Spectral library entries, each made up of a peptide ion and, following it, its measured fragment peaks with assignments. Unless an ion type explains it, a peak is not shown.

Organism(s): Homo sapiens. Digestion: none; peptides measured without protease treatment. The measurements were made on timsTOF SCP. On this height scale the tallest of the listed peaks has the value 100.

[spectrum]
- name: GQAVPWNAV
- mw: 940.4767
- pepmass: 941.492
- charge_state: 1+
mz                  relative abundance  Annotation
257.125             2                   b3+
284.143             3                   int(PW)
328.200             1                   a4+
356.192             2                   b4+
372.168             1                   int(WNA)
398.184             13                  int(PWN)
469.221             17                  int(PWNA)
489.247             1                   y4+
569.275             11                  y5-NH3+
586.299             100                 y5+
639.326             5                   b6+
685.368             8                   y6+
736.338             4                   b7-NH3+
753.368             5                   b7+
756.405             2                   y7+
796.417             2                   a8+
807.380             2                   b8-NH3+
824.405             3                   b8+
Match confidence: 99%

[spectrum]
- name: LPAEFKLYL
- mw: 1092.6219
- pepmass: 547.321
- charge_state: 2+
mz                  relative abundance  Annotation
411.230             2                   b4+
683.410             2                   y5+
686.389             3                   b6+
794.424             1                   y6-H2O+
799.473             1                   b7+
812.454             3                   y6+
883.496             7                   y7+
934.542             4                   a8+
962.523             7                   b8+
980.561             35                  y8+
1093.627            100                 parent+
Match confidence: 99%

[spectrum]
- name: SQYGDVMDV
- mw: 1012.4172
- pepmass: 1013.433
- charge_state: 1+
mz                  relative abundance  Annotation
336.122             47                  int(YGD)
435.192             12                  int(YGDV)
436.187             23                  b4+
445.206             10                  y4-H2O+
533.201             71                  b5-H2O+
551.212             100                 b5+
632.255             50                  b6-H2O+
650.284             65                  b6+
781.320             49                  b7+
798.332             28                  y7+
996.426             16                  parent-NH3+
Match confidence: 99%

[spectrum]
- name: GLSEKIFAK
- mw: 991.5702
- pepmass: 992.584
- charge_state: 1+
mz                  relative abundance  Annotation
345.177             11                  int(SEK)
365.216             13                  y3+
369.176             7                   b4-H2O+
387.191             14                  b4+
478.301             31                  y4+
515.281             20                  b5+
600.375             19                  a6+
606.392             31                  y5+
628.368             100                 b6+
735.443             15                  y6+
747.442             33                  a7+
757.436             9                   b7-H2O+
775.442             42                  b7+
846.480             54                  b8+
974.561             37                  parent-H2O+
Match confidence: 99%

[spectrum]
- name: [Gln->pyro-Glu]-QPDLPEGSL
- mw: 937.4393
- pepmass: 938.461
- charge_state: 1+
mz                  relative abundance  Annotation
227.104             4                   int(PE)
284.126             11                  int(PEG)
324.119             5                   b3+
371.161             13                  int(PEGS)
409.209             28                  a4+
437.201             13                  b4+
484.242             24                  y5-H2O+
502.251             100                 y5+
506.259             4                   a5+
534.257             12                  b5+
615.337             5                   y6+
635.301             2                   a6+
663.300             21                  b6+
702.308             2                   b7-H2O+
720.321             6                   b7+
730.365             1                   y7+
789.336             2                   b8-H2O+
807.359             3                   b8+
920.444             16                  parent-H2O+
Match confidence: 99%